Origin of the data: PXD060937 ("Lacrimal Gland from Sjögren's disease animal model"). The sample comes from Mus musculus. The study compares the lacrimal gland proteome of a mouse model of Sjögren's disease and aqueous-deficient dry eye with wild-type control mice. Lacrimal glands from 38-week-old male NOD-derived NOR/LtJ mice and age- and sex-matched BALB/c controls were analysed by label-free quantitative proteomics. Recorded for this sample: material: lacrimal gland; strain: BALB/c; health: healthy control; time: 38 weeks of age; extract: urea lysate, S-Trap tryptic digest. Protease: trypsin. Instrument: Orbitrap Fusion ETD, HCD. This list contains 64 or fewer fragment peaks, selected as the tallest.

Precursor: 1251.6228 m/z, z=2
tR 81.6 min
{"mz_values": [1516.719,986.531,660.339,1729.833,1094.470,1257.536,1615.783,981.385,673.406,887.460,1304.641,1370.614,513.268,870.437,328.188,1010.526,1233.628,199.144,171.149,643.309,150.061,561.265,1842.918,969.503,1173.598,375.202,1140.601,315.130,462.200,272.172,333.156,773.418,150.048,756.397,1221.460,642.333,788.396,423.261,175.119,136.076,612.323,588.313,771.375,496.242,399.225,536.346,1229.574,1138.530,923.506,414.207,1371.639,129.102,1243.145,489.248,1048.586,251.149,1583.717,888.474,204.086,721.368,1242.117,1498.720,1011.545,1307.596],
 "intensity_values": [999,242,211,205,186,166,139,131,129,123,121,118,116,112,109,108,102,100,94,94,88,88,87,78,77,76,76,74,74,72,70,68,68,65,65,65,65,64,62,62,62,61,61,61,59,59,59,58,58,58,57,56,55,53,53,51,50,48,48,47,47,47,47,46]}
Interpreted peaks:
- 129.10: y(1)-H2O
- 136.08: Y immonium
- 171.15: a(2)
- 199.14: b(2)
- 251.15: internal HL
- 315.13: internal EAN
- 328.19: b(3)
- 333.16: internal ANF
- 375.20: internal NFL
- 399.23: b(4)
- 423.26: y(3)
- 462.20: internal EANF
- 489.25: internal NFLN
- 496.24: b(5)-NH3
- 513.27: b(5)
- 536.35: y(4)
- 642.33: b(6)-H2O
- 643.31: b(6)-NH3
- 660.34: b(6)
- 673.41: y(5)
- 756.40: b(7)-NH3
- 773.42: b(7)
- 870.44: b(8)-NH3
- 887.46: b(8)
- 923.51: y(7)
- 969.50: b(9)-NH3
- 986.53: b(9)
- 1010.53: y(8)
- 1173.60: y(9)
- 1304.64: y(10)
- 1498.72: y(12)-H2O
- 1516.72: y(12)
- 1615.78: y(13)
- 1729.83: y(14)
- 1842.92: y(15)
Peptide call: VVEANFLNVPDMYSSYHLYLK [99%]
Modified residues: none; Monoisotopic mass: 2501.2301 Da; Mass error: +0.4 ppm; Bonds covered: 15 of 20; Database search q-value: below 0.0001; From protein: Carbonic anhydrase 6 (Car6, Q80YB7); Protein positions: 280-300; Protein's organism: Mus musculus; Precursor neutral mass: 2501.231 Da